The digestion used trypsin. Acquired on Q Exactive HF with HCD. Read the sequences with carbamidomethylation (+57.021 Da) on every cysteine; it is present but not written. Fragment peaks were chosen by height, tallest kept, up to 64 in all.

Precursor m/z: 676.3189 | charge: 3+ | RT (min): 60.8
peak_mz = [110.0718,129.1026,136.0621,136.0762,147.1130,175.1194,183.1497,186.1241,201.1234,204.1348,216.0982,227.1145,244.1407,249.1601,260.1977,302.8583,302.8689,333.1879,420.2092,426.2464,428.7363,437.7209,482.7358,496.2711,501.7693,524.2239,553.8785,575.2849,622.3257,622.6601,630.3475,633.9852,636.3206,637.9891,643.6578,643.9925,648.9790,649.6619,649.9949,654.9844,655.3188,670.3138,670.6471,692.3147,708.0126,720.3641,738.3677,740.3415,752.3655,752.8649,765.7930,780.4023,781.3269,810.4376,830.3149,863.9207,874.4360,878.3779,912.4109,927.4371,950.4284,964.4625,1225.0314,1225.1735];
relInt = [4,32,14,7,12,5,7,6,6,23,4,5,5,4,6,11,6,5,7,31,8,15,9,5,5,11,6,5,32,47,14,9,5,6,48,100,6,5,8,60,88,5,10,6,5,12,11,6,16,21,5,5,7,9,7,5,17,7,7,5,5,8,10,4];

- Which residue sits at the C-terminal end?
  It is lysine (K).

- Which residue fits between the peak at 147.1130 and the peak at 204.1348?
  A gap of 57.0218 fits glycine (G), residue mass 57.0215.

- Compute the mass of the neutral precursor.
  By the relation M = (m/z − 1.00728) × 3, M is 2025.935 Da.

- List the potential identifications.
  #1 SRLS[+79.9663]PAGEM[+15.9949]KPM[+15.9949]PLSEGK, probability 0.98

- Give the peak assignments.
  - 129.1026: y1-H2O
- 147.1130: y1
- 186.1241: y2-H2O
- 204.1348: y2
- 227.1145: b2-NH3
- 244.1407: b2
- 420.2092: y4
- 426.2464: b4-H3PO4
- 437.7209: y8(2+)
- 501.7693: y9(2+)
- 524.2239: b4
- 575.2849: y10(2+)
- 630.3475: y6
- 643.6578: precursor-H3PO4(3+)
- 643.9925: precursor-H3PO4(3+) iso1
- 654.9844: precursor-CH4SO(3+)
- 655.3188: precursor-CH4SO(3+) iso1
- 670.3138: precursor-H2O(3+)
- 670.6471: precursor-NH3(3+)
- 692.3147: b6
- 720.3641: y14-CH4SO(2+)
- 752.3655: y14(2+)
- 752.8649: y14(2+) iso1
- 780.4023: b8-H3PO4
- 810.4376: y8-CH4SO
- 874.4360: y8
- 878.3779: b8
- 912.4109: b16(2+)
- 927.4371: b9-H3PO4

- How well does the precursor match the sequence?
  Theoretical m/z = 676.3161, thus error = +4.1 ppm.

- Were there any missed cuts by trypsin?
  Missed cleavage count: 1; located after R2.